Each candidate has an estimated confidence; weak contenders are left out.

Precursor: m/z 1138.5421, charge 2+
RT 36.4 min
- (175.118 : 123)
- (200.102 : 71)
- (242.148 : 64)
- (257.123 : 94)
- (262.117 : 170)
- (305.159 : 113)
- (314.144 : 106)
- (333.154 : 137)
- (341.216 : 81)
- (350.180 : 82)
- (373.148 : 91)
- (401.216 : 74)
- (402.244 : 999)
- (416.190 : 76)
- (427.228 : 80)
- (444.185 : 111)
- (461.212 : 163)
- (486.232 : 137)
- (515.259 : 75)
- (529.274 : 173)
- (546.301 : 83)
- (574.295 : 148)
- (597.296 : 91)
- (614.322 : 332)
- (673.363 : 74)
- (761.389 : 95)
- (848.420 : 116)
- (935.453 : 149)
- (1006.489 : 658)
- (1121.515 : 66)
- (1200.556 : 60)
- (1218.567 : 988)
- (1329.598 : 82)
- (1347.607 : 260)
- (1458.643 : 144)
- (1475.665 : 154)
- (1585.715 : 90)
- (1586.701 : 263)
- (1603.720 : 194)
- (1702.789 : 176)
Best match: FGGAQLVQQEPDASSFPN(+0.98)GGIR 98%
Modified residues: deamidation on N18 | Error: -7.6 ppm | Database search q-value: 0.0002 | From protein: Glutamine synthetase, catalytic region (Fjoh_2345, A5FHE2) | Location: 118-139 | Species: Flavobacterium johnsoniae | Order not shown by the fragments: F1-G3, P17-N18, G19-I21
Marked peaks:
| m/z | ion |
|---|---|
| 175.118 | y1 |
| 200.102 | internal AQ |
| 242.148 | internal QL |
| 257.123 | internal QQ |
| 262.117 | b3 |
| 305.159 | a4 |
| 314.144 | internal GGAQ |
| 333.154 | b4 |
| 341.216 | internal QLV |
| 402.244 | y4 |
| 444.185 | b5-17 |
| 461.212 | b5 |
| 546.301 | a6 |
| 574.295 | b6 |
| 597.296 | y6-17 |
| 614.322 | y6 |
| 673.363 | b7 |
| 761.389 | y7 |
| 848.420 | y8 |
| 935.453 | y9 |
| 1006.489 | y10 |
| 1121.515 | y11 |
| 1200.556 | y12-18 |
| 1218.567 | y12 |
| 1329.598 | y13-18 |
| 1347.607 | y13 |
| 1458.643 | y14-17 |
| 1475.665 | y14 |
| 1585.715 | y15-18 |
| 1586.701 | y15-17 |
| 1603.720 | y15 |
| 1702.789 | y16 |

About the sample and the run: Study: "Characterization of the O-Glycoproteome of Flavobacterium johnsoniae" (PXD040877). Organism of origin: Flavobacterium johnsoniae UW101. Protease for the digest: trypsin. Instrument = Orbitrap Fusion Lumos.